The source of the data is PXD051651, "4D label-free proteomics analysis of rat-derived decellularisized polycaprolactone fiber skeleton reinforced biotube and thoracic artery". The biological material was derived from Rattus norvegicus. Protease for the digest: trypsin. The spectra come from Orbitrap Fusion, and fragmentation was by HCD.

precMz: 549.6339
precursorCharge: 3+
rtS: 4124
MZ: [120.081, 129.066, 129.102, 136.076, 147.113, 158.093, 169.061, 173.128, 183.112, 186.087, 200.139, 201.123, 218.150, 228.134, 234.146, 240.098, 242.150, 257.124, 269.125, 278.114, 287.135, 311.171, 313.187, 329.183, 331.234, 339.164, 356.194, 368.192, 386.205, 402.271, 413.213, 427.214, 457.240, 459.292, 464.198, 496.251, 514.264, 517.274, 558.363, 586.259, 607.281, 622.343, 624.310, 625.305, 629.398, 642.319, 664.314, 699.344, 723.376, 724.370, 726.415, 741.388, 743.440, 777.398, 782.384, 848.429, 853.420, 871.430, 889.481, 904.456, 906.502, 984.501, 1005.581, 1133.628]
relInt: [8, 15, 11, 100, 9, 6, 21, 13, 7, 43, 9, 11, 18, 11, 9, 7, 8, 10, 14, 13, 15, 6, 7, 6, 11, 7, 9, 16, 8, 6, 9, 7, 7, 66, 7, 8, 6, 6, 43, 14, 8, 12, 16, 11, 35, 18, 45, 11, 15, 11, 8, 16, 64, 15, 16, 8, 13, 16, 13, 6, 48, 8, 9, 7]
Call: GQTVQQVYNAVGALAK 99%
Modified residues: none
Formula: C72H119N21O23
Theoretical neutral mass: 1645.8788 Da
Precursor error: +0.7 ppm
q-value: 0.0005
Observed mass: 1645.880 Da
Order not fixed by the main ion series: G1-Q2
Peak labels: y_1 +K at 147.113; y_2 +A at 218.150; y_3 +L at 331.234; y_4 +A at 402.271; y_5 +G at 459.292; y_6 +V at 558.363; y_7 +A at 629.398; y_8 +N at 743.440; y_9 +Y at 906.502; y_10 +V at 1005.581; y_11 +Q at 1133.628; b_2 +GQ at 186.087; b_3 +T at 287.135; b_4 +V at 386.205; b_5 +Q at 514.264; b_6 +Q at 642.319; b_7 +V at 741.388; b_8 +Y at 904.456; y_1-H2O at 129.102; y_2-H2O at 200.139; y_2-NH3 at 201.123; y_8-NH3 at 726.415; y_9-NH3 at 889.481; b_2-NH3 at 169.061; b_3-H2O at 269.125; b_4-H2O at 368.192; b_5-H2O at 496.251; b_6-H2O at 624.310; b_7-H2O at 723.376; a_2 at 158.093; GA internal at 129.066; VQ internal at 228.134; GAL internal at 242.150; QQ internal at 257.124; YN internal at 278.114; QTV-H2O internal at 311.171; GALA internal at 313.187; QTV internal at 329.183; VQQ internal at 356.194; QTVQ internal at 457.240; imm Y at 136.076
Probable second peptide in the scan: FHTEALTALLSDDSK/3 at m/z 549.94, with y_2 at 234.146; y_4 at 464.198; b_5 at 586.259; y_6 at 664.314; b_6 at 699.344; y_7 at 777.398; b_8 at 871.430